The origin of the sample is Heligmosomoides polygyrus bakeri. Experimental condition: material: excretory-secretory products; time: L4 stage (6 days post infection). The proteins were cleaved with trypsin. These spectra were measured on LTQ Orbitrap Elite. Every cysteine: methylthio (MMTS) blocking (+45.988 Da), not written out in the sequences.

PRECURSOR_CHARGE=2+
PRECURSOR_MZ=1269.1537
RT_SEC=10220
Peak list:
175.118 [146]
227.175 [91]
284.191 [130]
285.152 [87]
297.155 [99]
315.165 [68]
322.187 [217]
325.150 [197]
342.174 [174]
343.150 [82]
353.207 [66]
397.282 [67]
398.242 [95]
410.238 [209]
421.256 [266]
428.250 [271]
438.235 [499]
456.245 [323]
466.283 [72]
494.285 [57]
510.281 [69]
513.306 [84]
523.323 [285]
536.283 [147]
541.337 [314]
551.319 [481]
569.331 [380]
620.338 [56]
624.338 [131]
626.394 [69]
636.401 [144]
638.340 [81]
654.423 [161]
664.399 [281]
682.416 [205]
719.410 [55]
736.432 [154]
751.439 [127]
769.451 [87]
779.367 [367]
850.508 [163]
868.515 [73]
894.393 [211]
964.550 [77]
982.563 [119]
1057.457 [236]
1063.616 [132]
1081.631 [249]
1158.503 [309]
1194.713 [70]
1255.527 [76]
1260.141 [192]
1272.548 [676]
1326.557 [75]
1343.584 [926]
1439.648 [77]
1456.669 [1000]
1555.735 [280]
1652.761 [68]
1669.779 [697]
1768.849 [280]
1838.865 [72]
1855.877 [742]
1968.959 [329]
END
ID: LGN(deam)GLLLSVNVLANTYDNEDVFR
Certainty: very low, 35%
Close rivals: -
Measured neutral mass: 2536.293 Da
Annotated peaks:
175.118	y1
322.187	y2
421.256	y3
536.283	y4
779.367	y6
894.393	y7
1057.457	y8
1158.503	y9
1272.548	y10
1343.584	y11
1456.669	y12
1555.735	y13
1669.779	y14
1768.849	y15
1855.877	y16
1968.959	y17
456.245	b5
569.331	b6
682.416	b7
769.451	b8
868.515	b9
982.563	b10
1081.631	b11
1194.713	b12
1255.527	y10-NH3
1326.557	y11-NH3
1439.648	y12-NH3
1652.761	y14-NH3
1838.865	y16-NH3
325.150	b4-H2O
438.235	b5-H2O
551.319	b6-H2O
664.399	b7-H2O
751.439	b8-H2O
850.508	b9-H2O
964.550	b10-H2O
1063.616	b11-H2O
428.250	a5
541.337	a6
654.423	a7
1260.141	prec-H2O++
227.175	internal LL
397.282	internal GLLL
398.242	internal NVLA